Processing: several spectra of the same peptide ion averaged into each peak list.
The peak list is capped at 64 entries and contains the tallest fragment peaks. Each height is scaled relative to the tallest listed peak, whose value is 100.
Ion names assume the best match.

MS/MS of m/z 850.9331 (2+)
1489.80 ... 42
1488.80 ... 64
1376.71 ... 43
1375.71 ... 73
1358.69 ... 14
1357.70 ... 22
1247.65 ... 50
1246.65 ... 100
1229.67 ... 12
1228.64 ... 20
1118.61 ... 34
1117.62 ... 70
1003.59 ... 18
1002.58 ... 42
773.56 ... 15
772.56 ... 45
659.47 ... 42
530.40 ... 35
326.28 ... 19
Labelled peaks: {"y4+": 530.40, "y5+ +E": 659.47, "y6+ +I": 772.56, "y8+ +DD": 1002.58, "y9+ +D": 1117.62, "y10+ +E": 1246.65, "y11+ +E": 1375.71, "y12+ +L": 1488.80, "b3+ +LVL": 326.28, "y10-H2O+": 1228.64, "y11-H2O+": 1357.70, "y6+ isotope": 773.56, "y8+ isotope": 1003.59, "y9+ isotope": 1118.61, "y10+ isotope": 1247.65, "y11+ isotope": 1376.71, "y12+ isotope": 1489.80}
Match: LVLEEDDDIELLER
Confidence: secure
Mods: none; Backbone bonds with an ion: 8 of 13; Stretches of unproven order: L1-V2, L11-R14

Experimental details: The biological source of the sample is Zea mays. Peptides were fragmented with HCD. Expect fragment mass errors of up to 0.5 m/z.